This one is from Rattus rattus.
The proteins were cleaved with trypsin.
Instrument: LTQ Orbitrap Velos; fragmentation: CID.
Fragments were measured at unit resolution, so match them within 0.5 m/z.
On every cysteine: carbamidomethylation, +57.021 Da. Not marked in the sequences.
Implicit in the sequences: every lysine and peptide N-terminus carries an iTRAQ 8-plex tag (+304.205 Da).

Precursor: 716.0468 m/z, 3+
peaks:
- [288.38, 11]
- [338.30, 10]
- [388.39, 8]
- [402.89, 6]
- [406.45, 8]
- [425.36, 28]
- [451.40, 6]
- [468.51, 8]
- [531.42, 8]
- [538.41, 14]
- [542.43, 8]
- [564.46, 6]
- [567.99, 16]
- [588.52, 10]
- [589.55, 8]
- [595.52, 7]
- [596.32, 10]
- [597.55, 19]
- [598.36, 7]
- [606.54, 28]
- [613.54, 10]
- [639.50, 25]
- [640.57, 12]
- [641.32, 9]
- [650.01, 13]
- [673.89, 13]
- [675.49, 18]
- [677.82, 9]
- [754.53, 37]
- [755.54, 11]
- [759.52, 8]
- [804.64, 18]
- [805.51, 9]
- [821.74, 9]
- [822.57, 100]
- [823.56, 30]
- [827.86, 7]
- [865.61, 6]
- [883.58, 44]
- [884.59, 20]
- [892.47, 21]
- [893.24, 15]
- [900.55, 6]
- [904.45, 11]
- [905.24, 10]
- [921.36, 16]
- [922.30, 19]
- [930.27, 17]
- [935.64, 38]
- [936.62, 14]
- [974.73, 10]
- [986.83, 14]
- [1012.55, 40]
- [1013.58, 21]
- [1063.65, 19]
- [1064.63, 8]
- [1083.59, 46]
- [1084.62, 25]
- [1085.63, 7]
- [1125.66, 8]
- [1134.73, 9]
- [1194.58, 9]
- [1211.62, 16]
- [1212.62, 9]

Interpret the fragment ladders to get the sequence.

The neutral mass is 2145.119 Da for the 3+ precursor at m/z 716.0468.

Stepping through the y ions from the C-terminus, beginning from water plus a proton (19.018):
y2 288.38: +269.36 = a gap consistent with L/I + R
y3 425.36: +136.98 = H
y4 538.41: +113.05 = L/I
y5 639.50: +101.09 = T
y6 754.53: +115.03 = D
y7 883.58: +129.05 = E
y8 1012.55: +128.97 = E
y9 1083.59: +71.04 = A
y10 1211.62: +128.03 = Q
Step from the final y ion to the whole peptide (MH+): 934.51 = unidentified residues

b series | from N-terminus | start H+ (1.007):
b1 406.45: +405.44 = T with the terminal +304.21
b? 822.57: +416.12 = unidentified residues
b? 935.64: +113.07 = L/I
b? 1063.65: +128.01 = Q
b? 1134.73: +71.08 = A

Combined: T[416.12]LQAEEDTLH[269.36]. These steps give only the mass of each gap. L is written for L/I.

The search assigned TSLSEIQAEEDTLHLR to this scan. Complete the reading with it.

SLSE weighs 416.191, for the gap of 416.12.
LR weighs 269.185, for the gap of 269.36.
The whole peptide comes to 2145.122 Da, against 2145.119 measured.

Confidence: 99%
Assigned peaks: 822.57 b5; 1083.59 y9; 883.58 y7; 1012.55 y8; 935.64 b6; 754.53 y6; 823.56 b5 13C; 606.54 y10++ or b3; 425.36 y3; 639.50 y5; 1084.62 y9 13C; 1013.58 y8 13C; 884.59 y7 13C; 1063.65 b7; 597.55 y10-H2O++; 675.49 b4-H2O; 930.27 b14++; 567.99 b8++; 1211.62 y10; 538.41 y4; 936.62 b6 13C; 986.83 b15++; 640.57 y5 13C; 755.54 y6 13C; 288.38 y2; 588.52 b3-H2O; 1212.62 y10 13C; 1134.73 b8; 1064.63 b7 13C; 406.45 b1; 468.51 b6++; 542.43 y9++; 827.86 y14++; 865.61 y7-H2O